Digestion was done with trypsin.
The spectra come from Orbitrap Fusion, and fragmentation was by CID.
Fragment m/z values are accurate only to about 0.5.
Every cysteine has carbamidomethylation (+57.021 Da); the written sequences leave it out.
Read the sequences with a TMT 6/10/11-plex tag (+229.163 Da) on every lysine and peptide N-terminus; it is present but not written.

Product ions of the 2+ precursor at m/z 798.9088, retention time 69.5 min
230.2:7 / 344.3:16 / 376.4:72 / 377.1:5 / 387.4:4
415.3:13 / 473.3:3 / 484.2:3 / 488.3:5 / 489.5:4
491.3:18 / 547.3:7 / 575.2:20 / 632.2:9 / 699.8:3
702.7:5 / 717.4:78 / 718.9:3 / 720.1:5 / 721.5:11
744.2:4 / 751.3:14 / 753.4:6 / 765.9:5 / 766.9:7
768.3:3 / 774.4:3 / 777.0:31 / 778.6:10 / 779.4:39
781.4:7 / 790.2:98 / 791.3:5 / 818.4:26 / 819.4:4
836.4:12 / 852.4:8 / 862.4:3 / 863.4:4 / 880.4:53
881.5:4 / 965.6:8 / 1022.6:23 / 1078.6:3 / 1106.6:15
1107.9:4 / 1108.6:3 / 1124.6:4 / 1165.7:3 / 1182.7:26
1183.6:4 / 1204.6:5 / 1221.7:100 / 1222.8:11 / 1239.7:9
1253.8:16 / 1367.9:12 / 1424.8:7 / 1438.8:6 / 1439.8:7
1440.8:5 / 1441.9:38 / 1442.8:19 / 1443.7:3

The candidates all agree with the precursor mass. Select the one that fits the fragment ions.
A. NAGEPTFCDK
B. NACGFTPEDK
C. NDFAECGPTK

It is B, NACGFTPEDK.

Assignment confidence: 0.99
Assigned peaks:
344.3 → b1+
376.4 → y1+
387.4 → a2+
415.3 → b2+
473.3 → y2-H2O+
491.3 → y2+
547.3 → a3+
575.2 → b3+
632.2 → b4+
717.4 → y4+
779.4 → b5+
790.2 → precursor-H2O++
818.4 → y5+
819.4 → y5+ isotope
852.4 → a6+
862.4 → b6-H2O+
863.4 → b6-NH3+
880.4 → b6+
881.5 → b6+ isotope
965.6 → y6+
1022.6 → y7+
1078.6 → a8+
1106.6 → b8+
1165.7 → y8-NH3+
1182.7 → y8+
1183.6 → y8+ isotope
1204.6 → b9-NH3+
1221.7 → b9+
1222.8 → b9+ isotope
1253.8 → y9+